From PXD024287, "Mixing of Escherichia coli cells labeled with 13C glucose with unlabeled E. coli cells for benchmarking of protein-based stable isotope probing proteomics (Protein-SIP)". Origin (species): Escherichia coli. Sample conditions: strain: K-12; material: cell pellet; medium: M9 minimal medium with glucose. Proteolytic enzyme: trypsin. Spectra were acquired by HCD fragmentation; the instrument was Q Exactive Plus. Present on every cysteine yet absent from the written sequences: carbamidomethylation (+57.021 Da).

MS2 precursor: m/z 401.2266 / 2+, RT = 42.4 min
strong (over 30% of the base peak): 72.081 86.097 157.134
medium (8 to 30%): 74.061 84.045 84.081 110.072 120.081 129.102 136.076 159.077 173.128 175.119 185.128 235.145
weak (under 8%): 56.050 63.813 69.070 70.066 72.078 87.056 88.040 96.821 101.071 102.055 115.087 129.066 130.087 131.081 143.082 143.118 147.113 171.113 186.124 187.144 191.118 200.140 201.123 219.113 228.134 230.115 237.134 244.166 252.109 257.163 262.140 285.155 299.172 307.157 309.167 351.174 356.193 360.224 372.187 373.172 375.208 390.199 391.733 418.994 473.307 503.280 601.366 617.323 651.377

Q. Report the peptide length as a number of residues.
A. It has 7 residues.

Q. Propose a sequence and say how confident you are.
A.
1) ALNLQDK | 0.99

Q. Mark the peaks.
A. Imm-Q-NH3 = 84.045; Imm-K-NH3 = 84.081; Imm-L/I = 86.097; Imm-N = 87.056; Imm-D = 88.040; Imm-Q = 101.071; y1-H2O = 129.102; y1-NH3 = 130.087; y1 = 147.113; a2 = 157.134; b2 = 185.128; int(LN-CO) = 200.140; int(LN) = 228.134; y2 = 262.140; b3 = 299.172; y5++ = 309.167; int(NLQ) = 356.193; y3-H2O = 372.187; y3-NH3 = 373.172; y3 = 390.199; y4 = 503.280; y5 = 617.323